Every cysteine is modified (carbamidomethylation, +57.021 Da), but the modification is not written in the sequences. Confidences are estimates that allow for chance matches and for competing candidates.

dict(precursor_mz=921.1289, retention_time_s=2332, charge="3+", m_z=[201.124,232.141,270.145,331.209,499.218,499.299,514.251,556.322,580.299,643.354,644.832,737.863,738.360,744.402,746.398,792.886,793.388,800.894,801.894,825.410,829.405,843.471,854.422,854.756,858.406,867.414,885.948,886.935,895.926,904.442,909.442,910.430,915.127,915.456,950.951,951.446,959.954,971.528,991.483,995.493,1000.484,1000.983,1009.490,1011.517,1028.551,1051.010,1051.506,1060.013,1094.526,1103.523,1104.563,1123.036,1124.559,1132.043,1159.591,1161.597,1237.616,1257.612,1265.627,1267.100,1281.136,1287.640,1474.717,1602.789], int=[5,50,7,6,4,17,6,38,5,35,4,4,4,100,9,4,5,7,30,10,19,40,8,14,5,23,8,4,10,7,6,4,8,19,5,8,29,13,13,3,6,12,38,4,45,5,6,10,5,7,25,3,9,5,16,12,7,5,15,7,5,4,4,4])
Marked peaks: 201.124 is b2, 232.141 is y2, 270.145 is b3-H2O, 331.209 is y3, 499.299 is y5, 514.251 is b5, 556.322 is y6, 580.299 is y12++, 643.354 is y7, 737.863 is b15++, 738.360 is b15++ M+1, 744.402 is y8, 792.886 is b16-H2O++, 793.388 is b16-NH3++, 800.894 is y16++, 801.894 is b16++, 825.410 is y25+++, 829.405 is y17++, 843.471 is y9, 854.422 is y26+++, 854.756 is y26+++ M+1, 858.406 is b17-H2O++, 867.414 is b17++, 885.948 is y18++, 895.926 is b18++, 915.127 is p-H2O+++, 915.456 is p-NH3+++, 950.951 is b19-H2O++, 951.446 is b19-NH3++, 959.954 is b19++, 971.528 is y10, 991.483 is b10, 1000.484 is b20-H2O++, 1000.983 is b20-NH3++, 1009.490 is b20++, 1011.517 is y11-NH3, 1028.551 is y11, 1051.010 is b21-H2O++, 1051.506 is b21-NH3++, 1060.013 is b21++, 1094.526 is b22-H2O++, 1103.523 is b22++, 1104.563 is b11, 1123.036 is b23-H2O++, 1124.559 is y23++, 1132.043 is b23++, 1159.591 is y12, 1161.597 is b12, 1237.616 is y25++, 1265.627 is b26++, 1281.136 is y26++, 1287.640 is y13, 1474.717 is b15, 1602.789 is b16
Top hit: VTSPEPSHGVLGPSEQMGQVTSGPAVGR [99%]
Mods: none
Calculated monoisotopic mass: 2760.3501 Da
Precursor mass error: +5.3 ppm
Matched intensity: 94%
Bonds covered: 17 of 27
From protein: Coiled-coil domain-containing protein 40 (CCDC40, Q4G0X9)
Location: 156-183
Observed mass: 2760.365 Da
Residues the ladder does not order: V1-T2, P4-E5, P6-V10, P13-E15, P24-A25, G27-R28

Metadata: Source organism: Homo sapiens. For digestion, trypsin was used. The peptide ions were fragmented by HCD.